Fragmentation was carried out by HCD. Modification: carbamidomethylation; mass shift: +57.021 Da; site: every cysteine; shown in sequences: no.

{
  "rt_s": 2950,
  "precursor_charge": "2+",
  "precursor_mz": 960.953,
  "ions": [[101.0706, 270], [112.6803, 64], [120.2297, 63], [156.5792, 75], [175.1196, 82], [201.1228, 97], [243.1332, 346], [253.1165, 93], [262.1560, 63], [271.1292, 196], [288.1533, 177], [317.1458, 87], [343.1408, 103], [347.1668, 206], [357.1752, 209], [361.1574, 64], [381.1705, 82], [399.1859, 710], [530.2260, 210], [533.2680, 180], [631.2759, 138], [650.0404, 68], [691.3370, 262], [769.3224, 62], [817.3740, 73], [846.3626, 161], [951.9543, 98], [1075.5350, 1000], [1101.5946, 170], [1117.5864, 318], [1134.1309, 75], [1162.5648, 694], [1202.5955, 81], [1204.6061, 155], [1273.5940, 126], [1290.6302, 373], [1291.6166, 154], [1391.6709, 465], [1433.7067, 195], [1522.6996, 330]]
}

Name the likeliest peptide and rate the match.
[+42.0106]-DIQMTQSPSSLSASVGDR
Est. probability: 0.99

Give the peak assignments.
101.07 is immonium Q, 175.12 is y1, 201.12 is int SL, 243.13 is a2, 253.12 is b2-H2O, 271.13 is b2, 288.15 is int SSL, 317.15 is int TQS, 347.17 is y3, 381.17 is b3-H2O, 399.19 is b3, 530.23 is b4, 533.27 is y5, 631.28 is b5, 691.34 is y7, 817.37 is y16-NH3^2, 846.36 is b7, 951.95 is parent-H2O^2, 1075.54 is y11, 1162.56 is y12, 1273.59 is y13-NH3, 1290.63 is y13, 1391.67 is y14, 1522.70 is y15

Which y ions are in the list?
y1, y3, y5, y7, y11, y12, y13, y14 and y15.

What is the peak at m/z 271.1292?
What appears at m/z 271.1292 is b2, namely the first 2 residues (DI), charge 1+.

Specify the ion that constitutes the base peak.
The annotation at m/z 1075.5350 is y11, which stands for the last 11 residues (PSSLSASVGDR), charge 1+.